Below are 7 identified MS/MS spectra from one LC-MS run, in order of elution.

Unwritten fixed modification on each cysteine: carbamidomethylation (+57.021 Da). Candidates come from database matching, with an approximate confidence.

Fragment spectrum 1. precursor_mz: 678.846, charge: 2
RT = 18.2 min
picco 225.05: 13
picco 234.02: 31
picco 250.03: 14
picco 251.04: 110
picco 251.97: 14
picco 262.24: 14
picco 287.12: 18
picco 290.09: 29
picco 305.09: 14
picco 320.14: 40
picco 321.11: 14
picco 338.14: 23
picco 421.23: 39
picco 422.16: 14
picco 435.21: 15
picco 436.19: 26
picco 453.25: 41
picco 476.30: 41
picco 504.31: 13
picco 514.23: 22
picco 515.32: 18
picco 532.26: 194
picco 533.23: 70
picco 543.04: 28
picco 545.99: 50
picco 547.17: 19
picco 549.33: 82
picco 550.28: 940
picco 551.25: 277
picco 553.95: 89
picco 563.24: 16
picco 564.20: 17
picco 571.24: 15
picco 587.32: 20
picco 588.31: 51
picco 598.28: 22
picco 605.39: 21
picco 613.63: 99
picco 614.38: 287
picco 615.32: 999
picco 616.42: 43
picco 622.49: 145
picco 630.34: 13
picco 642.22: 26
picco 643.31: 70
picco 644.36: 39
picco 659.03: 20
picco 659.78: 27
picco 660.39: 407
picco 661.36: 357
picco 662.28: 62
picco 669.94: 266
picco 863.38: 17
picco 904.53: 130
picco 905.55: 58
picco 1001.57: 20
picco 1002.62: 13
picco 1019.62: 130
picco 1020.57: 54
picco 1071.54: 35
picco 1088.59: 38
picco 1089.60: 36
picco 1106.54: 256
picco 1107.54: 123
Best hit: IHSN[+0.9840]GNKESITR (98%)
Bonds covered: 6 of 11 | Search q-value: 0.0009 | Observed mass: 1355.677 Da
Interpreted peaks:
- 669.94: precursor-18^2
- 1106.54: y10
- 622.49: y11^2
- 904.53: y8
- 1019.62: y9
- 1107.54: y10 M+1
- 251.04: b2
- 553.95: y10^2
- 905.55: y8 M+1
- 1020.57: y9 M+1
- 588.31: y5-17
- 453.25: b4
- 476.30: y4
- 320.14: b3-18
- 1088.59: y10-18
- 436.19: b4-17
- 338.14: b3
- 605.39: y5
- 587.32: y5-18

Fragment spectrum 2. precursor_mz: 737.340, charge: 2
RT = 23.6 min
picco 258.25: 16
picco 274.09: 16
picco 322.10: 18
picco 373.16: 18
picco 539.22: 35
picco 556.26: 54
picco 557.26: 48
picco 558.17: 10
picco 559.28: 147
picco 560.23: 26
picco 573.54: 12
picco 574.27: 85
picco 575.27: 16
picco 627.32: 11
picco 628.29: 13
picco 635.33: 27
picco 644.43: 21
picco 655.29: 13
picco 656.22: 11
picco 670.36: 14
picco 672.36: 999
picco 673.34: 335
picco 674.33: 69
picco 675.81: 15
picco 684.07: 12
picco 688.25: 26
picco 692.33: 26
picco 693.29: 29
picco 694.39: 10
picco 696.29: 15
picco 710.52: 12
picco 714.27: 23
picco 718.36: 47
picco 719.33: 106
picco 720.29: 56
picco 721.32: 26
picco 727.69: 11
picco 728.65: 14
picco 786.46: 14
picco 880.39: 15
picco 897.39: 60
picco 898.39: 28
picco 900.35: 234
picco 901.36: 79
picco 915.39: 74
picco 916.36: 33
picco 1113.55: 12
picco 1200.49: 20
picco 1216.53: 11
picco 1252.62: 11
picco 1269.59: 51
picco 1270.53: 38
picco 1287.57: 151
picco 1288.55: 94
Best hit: EKTTNPDEPTSSPA (99%)
Bonds covered: 5 of 13 | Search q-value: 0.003 | Observed mass: 1472.665 Da
Interpreted peaks:
- 900.35: y9
- 1287.57: b12
- 559.28: y6
- 1288.55: b12 M+1
- 574.27: b5
- 901.36: y9 M+1
- 915.39: b8
- 897.39: b8-18
- 556.26: b5-18
- 1269.59: b12-18
- 916.36: b8 M+1
- 560.23: y6 M+1
- 688.25: y7
- 644.43: b12^2
- 1200.49: b11
- 575.27: b5 M+1
- 274.09: y3

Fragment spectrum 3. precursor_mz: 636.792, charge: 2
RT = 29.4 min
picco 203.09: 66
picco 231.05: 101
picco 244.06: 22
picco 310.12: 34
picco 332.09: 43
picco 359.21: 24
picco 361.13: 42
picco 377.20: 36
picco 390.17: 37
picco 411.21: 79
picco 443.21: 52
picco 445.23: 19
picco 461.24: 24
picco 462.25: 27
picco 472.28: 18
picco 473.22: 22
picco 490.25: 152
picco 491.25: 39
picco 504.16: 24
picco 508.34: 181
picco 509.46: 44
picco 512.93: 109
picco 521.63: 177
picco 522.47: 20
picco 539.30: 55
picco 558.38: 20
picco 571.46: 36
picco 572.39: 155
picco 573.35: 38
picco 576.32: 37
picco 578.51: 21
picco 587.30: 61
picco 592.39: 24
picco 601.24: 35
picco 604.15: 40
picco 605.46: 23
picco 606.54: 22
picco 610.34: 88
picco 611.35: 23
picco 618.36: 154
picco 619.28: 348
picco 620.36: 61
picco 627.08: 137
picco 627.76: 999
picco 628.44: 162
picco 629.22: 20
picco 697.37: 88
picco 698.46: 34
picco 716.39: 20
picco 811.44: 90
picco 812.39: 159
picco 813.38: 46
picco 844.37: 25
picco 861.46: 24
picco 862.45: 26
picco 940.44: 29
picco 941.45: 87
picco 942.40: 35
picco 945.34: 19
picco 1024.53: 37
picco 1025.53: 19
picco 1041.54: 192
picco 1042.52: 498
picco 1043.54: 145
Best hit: VMTEN[+0.9840]SAQTYK (99%)
Bonds covered: 9 of 10 | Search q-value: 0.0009 | Observed mass: 1271.569 Da
Interpreted peaks:
- 627.76: precursor-18^2
- 1042.52: y9
- 521.63: y9^2
- 812.39: y7
- 1043.54: y9 M+1
- 512.93: y9-18^2
- 231.05: b2
- 697.37: y6
- 610.34: y5
- 941.45: y8
- 411.21: y3
- 203.09: a2
- 587.30: y10^2
- 539.30: y4
- 443.21: b4-18
- 813.38: y7 M+1
- 332.09: b3
- 1024.53: y9-18
- 576.32: b5
- 942.40: y8 M+1
- 698.46: y6 M+1
- 310.12: y2
- 862.45: b8
- 844.37: b8-18
- 592.39: y5-18
- 461.24: b4
- 611.35: y5 M+1
- 558.38: b5-18
- 716.39: b7-18
- 945.34: b9-18

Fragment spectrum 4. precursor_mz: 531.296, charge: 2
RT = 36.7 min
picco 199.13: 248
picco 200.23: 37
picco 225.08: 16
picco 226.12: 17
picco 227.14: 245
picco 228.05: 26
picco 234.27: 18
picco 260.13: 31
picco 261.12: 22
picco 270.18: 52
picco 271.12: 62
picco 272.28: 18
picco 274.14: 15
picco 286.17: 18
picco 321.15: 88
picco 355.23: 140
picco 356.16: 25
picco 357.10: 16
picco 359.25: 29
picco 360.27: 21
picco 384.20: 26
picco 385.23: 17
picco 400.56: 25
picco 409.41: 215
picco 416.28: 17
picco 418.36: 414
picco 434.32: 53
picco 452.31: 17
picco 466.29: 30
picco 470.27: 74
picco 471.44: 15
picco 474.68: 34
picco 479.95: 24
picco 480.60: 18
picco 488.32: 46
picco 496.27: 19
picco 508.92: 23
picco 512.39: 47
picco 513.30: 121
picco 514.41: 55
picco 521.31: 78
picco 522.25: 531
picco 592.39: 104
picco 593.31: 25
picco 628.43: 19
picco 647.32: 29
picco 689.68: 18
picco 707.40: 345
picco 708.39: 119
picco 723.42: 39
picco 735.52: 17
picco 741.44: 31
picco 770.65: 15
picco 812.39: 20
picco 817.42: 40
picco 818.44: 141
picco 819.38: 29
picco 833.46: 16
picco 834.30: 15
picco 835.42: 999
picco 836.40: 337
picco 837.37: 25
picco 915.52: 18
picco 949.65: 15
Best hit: LIQN[+0.9840]GTISSK (99%)
Bonds covered: 6 of 9 | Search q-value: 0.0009 | Observed mass: 1060.577 Da
Interpreted peaks:
- 835.42: y8
- 522.25: precursor-18^2
- 418.36: y8^2
- 707.40: y7
- 836.40: y8 M+1
- 199.13: a2
- 227.14: b2
- 409.41: y8-18^2
- 818.44: y8-17
- 355.23: b3
- 708.39: y7 M+1
- 592.39: y6
- 321.15: y3
- 470.27: b4
- 434.32: y4
- 817.42: y8-18
- 723.42: b7-18
- 741.44: b7
- 819.38: y8-17 M+1
- 356.16: b3 M+1
- 593.31: y6 M+1
- 915.52: b9
- 471.44: b4 M+1

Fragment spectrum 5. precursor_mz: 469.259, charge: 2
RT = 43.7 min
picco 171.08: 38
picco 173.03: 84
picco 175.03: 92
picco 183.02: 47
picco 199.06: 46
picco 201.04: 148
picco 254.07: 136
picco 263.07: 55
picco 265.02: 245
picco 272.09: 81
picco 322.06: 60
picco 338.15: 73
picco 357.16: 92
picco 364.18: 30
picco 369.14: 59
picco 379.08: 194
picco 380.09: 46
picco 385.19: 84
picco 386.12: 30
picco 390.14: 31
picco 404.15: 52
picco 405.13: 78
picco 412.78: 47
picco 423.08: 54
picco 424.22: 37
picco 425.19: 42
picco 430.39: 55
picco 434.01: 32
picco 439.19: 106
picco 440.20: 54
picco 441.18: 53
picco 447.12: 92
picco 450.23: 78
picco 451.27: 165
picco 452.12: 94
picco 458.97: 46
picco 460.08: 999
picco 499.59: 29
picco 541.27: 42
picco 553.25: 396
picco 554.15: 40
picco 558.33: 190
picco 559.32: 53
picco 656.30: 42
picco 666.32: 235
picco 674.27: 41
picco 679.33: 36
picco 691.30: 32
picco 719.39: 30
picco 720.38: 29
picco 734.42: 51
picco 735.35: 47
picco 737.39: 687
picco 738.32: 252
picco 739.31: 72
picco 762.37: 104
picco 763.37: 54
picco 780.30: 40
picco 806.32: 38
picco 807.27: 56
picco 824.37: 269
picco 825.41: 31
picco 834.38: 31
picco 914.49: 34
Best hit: ISALNTYR (99%)
Bonds covered: 7 of 7 | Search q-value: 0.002 | Observed mass: 936.503 Da
Interpreted peaks:
- 460.08: precursor-18^2
- 737.39: y6
- 553.25: y4
- 824.37: y7
- 738.32: y6 M+1
- 666.32: y5
- 201.04: b2
- 254.07: b3-18
- 439.19: y3
- 175.03: y1
- 357.16: a4
- 385.19: b4
- 173.03: a2
- 272.09: b3
- 338.15: y2
- 369.14: y6^2
- 763.37: b7
- 183.02: b2-18
- 554.15: y4 M+1
- 806.32: y7-18
- 825.41: y7 M+1
- 719.39: y6-18
- 386.12: b4 M+1

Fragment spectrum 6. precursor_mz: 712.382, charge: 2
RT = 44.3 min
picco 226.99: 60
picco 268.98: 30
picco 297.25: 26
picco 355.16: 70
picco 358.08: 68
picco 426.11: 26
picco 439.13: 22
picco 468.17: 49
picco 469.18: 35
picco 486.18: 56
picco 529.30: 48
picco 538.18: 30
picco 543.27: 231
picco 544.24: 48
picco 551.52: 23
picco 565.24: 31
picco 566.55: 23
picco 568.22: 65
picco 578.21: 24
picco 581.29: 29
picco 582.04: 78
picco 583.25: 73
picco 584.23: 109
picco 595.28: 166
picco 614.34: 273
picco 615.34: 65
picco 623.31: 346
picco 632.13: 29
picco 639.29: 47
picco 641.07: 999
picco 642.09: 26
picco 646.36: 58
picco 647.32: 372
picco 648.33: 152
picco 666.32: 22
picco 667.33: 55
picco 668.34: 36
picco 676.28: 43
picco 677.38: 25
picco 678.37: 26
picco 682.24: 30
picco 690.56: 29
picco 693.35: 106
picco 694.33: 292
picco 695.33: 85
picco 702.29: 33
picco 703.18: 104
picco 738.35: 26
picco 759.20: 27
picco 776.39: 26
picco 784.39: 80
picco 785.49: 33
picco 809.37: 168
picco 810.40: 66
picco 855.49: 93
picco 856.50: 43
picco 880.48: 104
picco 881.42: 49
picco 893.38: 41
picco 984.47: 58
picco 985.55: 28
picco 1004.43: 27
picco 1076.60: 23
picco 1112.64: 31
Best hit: AAPAQEAAVAPVEAK selected as M+1 (99%)
Bonds covered: 9 of 14 | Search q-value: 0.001 | Observed mass: 1422.749 Da (M+1 peak)
Interpreted peaks:
- 641.07: y13^2
- 614.34: y6
- 543.27: y5
- 809.37: b9
- 693.35: b8-17
- 703.18: precursor-18^2
- 880.48: b10
- 855.49: y9
- 784.39: y8
- 810.40: b9 M+1
- 615.34: y6 M+1
- 568.22: b6
- 984.47: y10
- 881.42: b10 M+1
- 544.24: y5 M+1
- 639.29: b7
- 676.28: y14^2
- 856.50: y9 M+1
- 785.49: y8 M+1
- 1112.64: y11
- 985.55: y10 M+1
- 1076.60: b12
- 439.13: b5

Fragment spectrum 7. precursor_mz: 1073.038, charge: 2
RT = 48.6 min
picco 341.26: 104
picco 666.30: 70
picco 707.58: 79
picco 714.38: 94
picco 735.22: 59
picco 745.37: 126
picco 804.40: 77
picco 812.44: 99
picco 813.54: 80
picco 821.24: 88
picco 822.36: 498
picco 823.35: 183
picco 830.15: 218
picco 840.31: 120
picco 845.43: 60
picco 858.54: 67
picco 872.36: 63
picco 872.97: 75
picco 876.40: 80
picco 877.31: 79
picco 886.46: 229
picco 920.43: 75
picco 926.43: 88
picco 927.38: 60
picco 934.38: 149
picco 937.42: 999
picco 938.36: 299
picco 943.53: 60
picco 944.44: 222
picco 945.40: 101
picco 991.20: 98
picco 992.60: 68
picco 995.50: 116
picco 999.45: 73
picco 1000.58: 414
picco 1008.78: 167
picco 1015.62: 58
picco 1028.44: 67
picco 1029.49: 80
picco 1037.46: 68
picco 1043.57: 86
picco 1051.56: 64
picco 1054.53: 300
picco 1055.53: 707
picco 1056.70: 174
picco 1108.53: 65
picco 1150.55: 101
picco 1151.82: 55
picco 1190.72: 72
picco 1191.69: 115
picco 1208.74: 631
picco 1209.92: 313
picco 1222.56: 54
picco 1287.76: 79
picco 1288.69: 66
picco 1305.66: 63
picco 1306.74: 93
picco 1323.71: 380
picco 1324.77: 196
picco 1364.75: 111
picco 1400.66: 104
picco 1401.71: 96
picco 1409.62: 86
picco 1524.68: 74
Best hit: RYTGTQDN[+0.9840]GGVHINSGIINK (99%)
Bonds covered: 8 of 19 | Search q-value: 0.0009 | Observed mass: 2144.061 Da
Interpreted peaks:
- 937.42: b8
- 1208.74: y12
- 822.36: b7
- 1323.71: y13
- 1209.92: y12 M+1
- 938.36: b8 M+1
- 886.46: b17^2
- 830.15: b16^2
- 1324.77: y13 M+1
- 823.35: b7 M+1
- 745.37: y7
- 995.50: y9
- 1191.69: y12-17
- 1400.66: b13
- 1150.55: b11
- 1401.71: b13 M+1
- 1306.74: y13-17
- 1287.76: b12
- 804.40: b7-18
- 920.43: b8-17
- 1190.72: y12-18
- 858.54: y8
- 1288.69: b12 M+1
- 1051.56: b10
- 1305.66: y13-18

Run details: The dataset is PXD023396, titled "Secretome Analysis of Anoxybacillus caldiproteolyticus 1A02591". The material is from Thermaerobacillus caldiproteolyticus. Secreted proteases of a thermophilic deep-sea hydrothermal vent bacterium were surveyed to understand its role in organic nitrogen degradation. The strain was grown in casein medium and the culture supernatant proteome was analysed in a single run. Sample details: strain: 1A02591; material: culture supernatant (secretome); medium: casein medium (0.3% casein, 0.2% yeast extract, artificial seawater, pH 7.5); time: 12 h growth at 55°C; extract: TCA/acetone precipitated proteins, trypsin digest; genome: JAEILW000000000. Proteolysis: trypsin. Spectra from LTQ Orbitrap Elite, fragmentation method CID. The fragment scans are low resolution (about ±0.5 m/z).